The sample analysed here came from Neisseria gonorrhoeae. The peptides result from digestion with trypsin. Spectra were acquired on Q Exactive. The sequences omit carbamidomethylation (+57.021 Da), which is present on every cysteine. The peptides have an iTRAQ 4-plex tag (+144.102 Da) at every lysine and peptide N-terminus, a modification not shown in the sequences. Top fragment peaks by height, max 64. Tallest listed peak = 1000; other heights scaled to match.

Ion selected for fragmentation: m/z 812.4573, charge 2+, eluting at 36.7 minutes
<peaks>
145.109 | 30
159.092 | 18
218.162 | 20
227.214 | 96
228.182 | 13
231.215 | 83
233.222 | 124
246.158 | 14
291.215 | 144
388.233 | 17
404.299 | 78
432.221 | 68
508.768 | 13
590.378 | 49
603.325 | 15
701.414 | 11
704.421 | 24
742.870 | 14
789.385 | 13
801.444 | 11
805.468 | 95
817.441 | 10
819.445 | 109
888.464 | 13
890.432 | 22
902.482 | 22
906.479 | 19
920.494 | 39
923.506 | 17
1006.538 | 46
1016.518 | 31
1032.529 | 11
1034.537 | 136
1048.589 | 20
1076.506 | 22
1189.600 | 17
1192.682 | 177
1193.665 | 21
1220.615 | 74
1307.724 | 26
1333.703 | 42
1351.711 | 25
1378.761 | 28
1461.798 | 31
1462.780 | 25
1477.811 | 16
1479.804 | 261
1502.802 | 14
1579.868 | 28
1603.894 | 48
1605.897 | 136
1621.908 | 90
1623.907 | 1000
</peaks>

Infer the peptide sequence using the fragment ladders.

The precursor at m/z 812.4573 with charge 2+ has a neutral mass of 1622.900 Da.

y ladder from the C-terminus, baseline water + proton = 19.018:
y1 291.215: +272.197 = K(+144.10)
y2 404.299: +113.084 = L/I
y3 590.378: +186.079 = W
y5 805.468: +215.090 = a mass that would fit N + T, or Q + S
y6 920.494: +115.026 = D
y7 1192.682: +272.188 = K(+144.10)
y8 1307.724: +115.042 = D
y9 1378.761: +71.037 = A
Step from the final y ion to the whole peptide (MH+): 245.15 = T with the terminal +144.10

Reading the b ions from the N-terminus, with a proton (1.007) as the start:
b1 246.158: +245.151 = T with the terminal +144.10
b 432.221: +186.063 = a mass that would fit W, or A + D, or E + G
b 704.421: +272.200 = K(+144.10)
b 819.445: +115.024 = D
b 906.479: +87.034 = S
b 1034.537: +128.058 = Q
b 1220.615: +186.078 = W
b 1333.703: +113.088 = L/I
Mass difference, last b ion to MH+ minus H2O: 272.19 = K(+144.10)

The match is the peptide TADKDSQWLK. Its calculated mass is 1622.899 Da. The mass differences alone cannot distinguish L from I.

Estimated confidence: very strong
Fragment assignments: {"parent": 1623.907, "y7": 1192.682, "y1": 291.215, "b7": 1034.537, "b5": 819.445, "y5": 805.468, "y2": 404.299, "b8": 1220.615, "b3": 432.221, "y3": 590.378, "a7": 1006.538, "b9": 1333.703, "y6": 920.494, "b7-H2O": 1016.518, "tag ion": 145.109, "y9": 1378.761, "y8": 1307.724, "b4": 704.421, "y6-H2O": 902.482, "a1": 218.162, "b6": 906.479, "Imm-W": 159.092, "internal KDSQ": 603.325, "b1": 246.158, "b6-H2O": 888.464, "b7-H2O++": 508.768, "y4-NH3": 701.414}